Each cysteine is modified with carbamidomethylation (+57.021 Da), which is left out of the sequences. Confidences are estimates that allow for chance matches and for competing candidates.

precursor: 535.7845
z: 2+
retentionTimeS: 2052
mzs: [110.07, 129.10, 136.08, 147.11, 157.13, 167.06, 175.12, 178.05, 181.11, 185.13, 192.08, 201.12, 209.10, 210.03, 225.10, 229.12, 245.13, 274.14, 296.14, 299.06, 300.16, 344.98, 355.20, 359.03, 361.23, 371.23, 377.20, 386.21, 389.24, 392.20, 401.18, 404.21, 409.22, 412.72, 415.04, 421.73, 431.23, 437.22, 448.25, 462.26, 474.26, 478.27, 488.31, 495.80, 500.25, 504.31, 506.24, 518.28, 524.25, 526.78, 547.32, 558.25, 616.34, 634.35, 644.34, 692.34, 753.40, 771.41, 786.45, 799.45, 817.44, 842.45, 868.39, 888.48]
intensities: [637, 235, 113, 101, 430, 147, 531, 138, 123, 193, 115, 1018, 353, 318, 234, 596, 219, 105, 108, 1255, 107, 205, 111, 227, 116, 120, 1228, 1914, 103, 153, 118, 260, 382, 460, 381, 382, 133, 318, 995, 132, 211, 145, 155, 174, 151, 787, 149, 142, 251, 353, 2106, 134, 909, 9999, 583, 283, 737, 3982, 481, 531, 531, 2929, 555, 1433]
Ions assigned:
- y6, 634.35
- y7, 771.41
- y8, 842.45
- y5, 547.32
- y7++, 386.21
- y7-H2O++, 377.20
- a2, 201.12
- y4, 448.25
- y6-H2O, 616.34
- y7-H2O, 753.40
- imm. H, 110.07
- b2, 229.12
- y1, 175.12
- y8-H2O++, 412.72
- internal LA-CO, 157.13
- y8++, 421.73
- a4, 409.22
- internal AH, 209.10
- prec-H2O++, 526.78
- b4, 437.22
- b7-H2O, 692.34
- b5, 524.25
- internal HS, 225.10
- y2-NH3, 245.13
- internal LA, 185.13
- b5-H2O, 506.24
- y9++, 478.27
- y4-NH3, 431.23
- internal AH-CO, 181.11
- internal AHS, 296.14
- b3, 300.16
- internal SVS, 274.14
Interpretation: DLAHSVSVSR
Probability: 0.99
Other candidates: none found
Modifications: none | Theoretical neutral mass: 1069.5516 Da | Intensity explained: 76% | Bond coverage: 7 of 9 | Protein match: AB hydrolase-1 domain-containing protein (CHLRE_06g278119v5, A0A2K3DNW7) | Position in protein: 381-390 | Protein's organism: Chlamydomonas reinhardtii | Observed mass: 1069.554 Da | Order taken from the database: S7-S9

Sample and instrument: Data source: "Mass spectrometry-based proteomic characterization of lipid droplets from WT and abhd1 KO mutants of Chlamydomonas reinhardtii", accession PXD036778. Taxonomy: Chlamydomonas reinhardtii. Conditions of this sample: material: isolated lipid droplets; treatment: nitrogen starvation; genotype: abhd1-1 knockout. Digestion protease: trypsin. Instrument for these spectra: Q Exactive HF.